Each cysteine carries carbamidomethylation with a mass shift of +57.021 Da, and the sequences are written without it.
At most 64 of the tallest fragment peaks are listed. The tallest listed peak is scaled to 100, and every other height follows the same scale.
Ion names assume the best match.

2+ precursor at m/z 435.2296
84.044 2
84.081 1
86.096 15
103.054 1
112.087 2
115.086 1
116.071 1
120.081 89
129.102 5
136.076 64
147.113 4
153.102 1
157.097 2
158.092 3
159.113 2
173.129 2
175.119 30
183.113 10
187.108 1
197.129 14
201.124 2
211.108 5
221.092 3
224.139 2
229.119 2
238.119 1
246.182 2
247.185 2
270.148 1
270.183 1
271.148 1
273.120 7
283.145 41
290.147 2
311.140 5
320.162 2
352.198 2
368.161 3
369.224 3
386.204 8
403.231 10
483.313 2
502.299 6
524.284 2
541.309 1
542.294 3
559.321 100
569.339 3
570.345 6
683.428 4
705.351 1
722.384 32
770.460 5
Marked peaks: 175.119 = y1; 290.147 = y2; 403.231 = y3; 502.299 = y4; 559.321 = y5; 722.384 = y6; 311.140 = b2; 368.161 = b3; 158.092 = y1-17; 273.120 = y2-17; 386.204 = y3-17; 541.309 = y5-18; 542.294 = y5-17; 705.351 = y6-17; 283.145 = a2; 129.102 = internal GV-28; 157.097 = internal GV; 201.124 = internal LD-28; 221.092 = internal YG; 229.119 = internal LD; 270.183 = internal GVL; 320.162 = internal YGV; 86.096 = imm L/I; 112.087 = imm R-17; 120.081 = imm F; 136.076 = imm Y
Call: FYGVLDR, near certain
Elemental formula: C41H60N10O11 | Monoisotopic mass: 868.4443 Da | Precursor error: +0.4 ppm | Intensity explained: 85% | Backbone bonds with an ion: 6 of 6 | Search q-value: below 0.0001 | From protein: Prohibitin (TGME49_233100, A0A125YWW4) | Precursor neutral mass: 868.445 Da | Order not fixed by the main ion series: none

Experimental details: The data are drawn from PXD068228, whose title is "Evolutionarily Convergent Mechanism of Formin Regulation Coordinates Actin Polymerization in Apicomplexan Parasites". Source organism: Toxoplasma gondii ME49. Conditions of this sample: strain: ME49; extract: in-gel tryptic digest. Cleaved with trypsin. Recorded on Orbitrap Eclipse.